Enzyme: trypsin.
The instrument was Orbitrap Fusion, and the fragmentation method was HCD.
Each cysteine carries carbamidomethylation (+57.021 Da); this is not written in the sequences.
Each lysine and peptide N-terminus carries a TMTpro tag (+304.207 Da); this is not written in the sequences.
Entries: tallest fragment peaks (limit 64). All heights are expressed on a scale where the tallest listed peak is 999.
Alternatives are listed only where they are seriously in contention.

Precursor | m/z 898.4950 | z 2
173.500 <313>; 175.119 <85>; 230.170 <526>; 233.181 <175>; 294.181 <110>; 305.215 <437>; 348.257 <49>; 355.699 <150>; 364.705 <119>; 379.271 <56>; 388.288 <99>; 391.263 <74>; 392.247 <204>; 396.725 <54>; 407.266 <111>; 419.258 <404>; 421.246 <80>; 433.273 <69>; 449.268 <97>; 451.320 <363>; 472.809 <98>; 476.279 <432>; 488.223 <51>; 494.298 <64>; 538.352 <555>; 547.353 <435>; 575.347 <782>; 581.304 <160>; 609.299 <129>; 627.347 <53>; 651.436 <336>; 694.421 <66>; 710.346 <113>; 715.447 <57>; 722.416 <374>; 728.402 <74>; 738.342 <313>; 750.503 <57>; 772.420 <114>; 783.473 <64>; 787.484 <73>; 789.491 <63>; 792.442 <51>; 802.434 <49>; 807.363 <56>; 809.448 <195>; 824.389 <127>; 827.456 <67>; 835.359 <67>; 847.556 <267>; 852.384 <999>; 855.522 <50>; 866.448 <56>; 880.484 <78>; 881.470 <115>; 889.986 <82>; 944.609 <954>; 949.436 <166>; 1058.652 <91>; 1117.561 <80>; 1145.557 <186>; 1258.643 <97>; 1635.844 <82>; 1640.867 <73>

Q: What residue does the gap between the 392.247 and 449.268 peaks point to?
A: The observed gap, 57.021, agrees with the residue mass of glycine (G), 57.021.

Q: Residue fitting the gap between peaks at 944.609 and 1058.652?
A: The difference is 114.043, which corresponds to asparagine (N), residue mass 114.043.

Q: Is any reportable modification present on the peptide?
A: No modification to report.

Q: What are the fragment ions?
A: 451.32 = y1 | 538.35 = y2 | 651.44 = y3 | 750.50 = y4 | 847.56 = y5 | 944.61 = y6 | 472.81 = y6^2+ | 1058.65 = y7 | 392.25 = b1 | 449.27 = b2 | 609.30 = b3 | 738.34 = b4 | 852.38 = b5 | 949.44 = b6 | 1145.56 = b8 | 1258.64 = b9 | 835.36 = b5-NH3 | 581.30 = a3 | 710.35 = a4 | 824.39 = a5 | 1117.56 = a8 | 889.99 = parent-NH3^2+ | 294.18 = int(PPV) | 407.27 = int(PPVI) | 494.30 = int(PPVIS) | 305.22 = cleaved tag

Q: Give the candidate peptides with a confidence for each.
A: SGCENPPVISK
Probability correct: 0.99